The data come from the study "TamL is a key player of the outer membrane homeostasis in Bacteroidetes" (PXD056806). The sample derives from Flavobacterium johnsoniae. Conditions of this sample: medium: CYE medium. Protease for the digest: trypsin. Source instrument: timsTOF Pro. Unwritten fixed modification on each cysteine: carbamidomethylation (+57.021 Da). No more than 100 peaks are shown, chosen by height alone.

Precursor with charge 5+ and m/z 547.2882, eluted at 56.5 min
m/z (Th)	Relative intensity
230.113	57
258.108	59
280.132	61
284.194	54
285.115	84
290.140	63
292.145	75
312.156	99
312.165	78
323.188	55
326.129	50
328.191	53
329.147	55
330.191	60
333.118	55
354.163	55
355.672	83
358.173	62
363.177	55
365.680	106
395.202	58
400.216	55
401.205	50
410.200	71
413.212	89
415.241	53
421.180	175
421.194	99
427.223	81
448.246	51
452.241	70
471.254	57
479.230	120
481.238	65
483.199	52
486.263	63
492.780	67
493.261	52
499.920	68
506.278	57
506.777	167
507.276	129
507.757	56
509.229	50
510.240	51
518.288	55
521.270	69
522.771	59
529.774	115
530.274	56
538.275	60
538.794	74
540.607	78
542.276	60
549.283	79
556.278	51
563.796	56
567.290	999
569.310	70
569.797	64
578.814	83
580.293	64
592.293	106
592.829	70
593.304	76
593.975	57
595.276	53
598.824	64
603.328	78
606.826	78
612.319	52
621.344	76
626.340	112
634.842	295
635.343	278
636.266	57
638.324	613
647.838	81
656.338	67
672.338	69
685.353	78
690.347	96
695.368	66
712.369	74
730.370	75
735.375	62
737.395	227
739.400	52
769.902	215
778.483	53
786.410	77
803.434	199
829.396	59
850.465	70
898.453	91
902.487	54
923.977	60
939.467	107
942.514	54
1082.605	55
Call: LPHNIDLHAVTGPGGGATSSLVAPGHEK - very likely
Molecular formula: C119H190N36O38
Precursor mass error: +0.2 ppm
Intensity explained: 41%
Backbone bonds with an ion: 11 of 27
Precursor neutral mass: 2731.405 Da
Stretches of unproven order: L1-D6, H8-A9, V10-G12, P13-G16, A17-S19, P24-G25, H26-K28
Peaks accounted for: 567.290 (y5), 638.324 (y6), 634.842 (b12²⁺), 635.343 (b12²⁺ isotope), 737.395 (y7), 803.434 (b7), 421.180 (internal PGHE), 626.340 (b12-NH3²⁺), 690.347 (b6), 898.453 (b19²⁺), 413.212 (y3), 549.283 (y5-H2O), 786.410 (b7-NH3), 850.465 (y8), 672.338 (b6-H2O), 598.824 (y12²⁺), 330.191 (b3-H2O), 395.202 (y3-H2O), 230.113 (internal GAT), 506.278 (b9²⁺), 363.177 (internal APGH)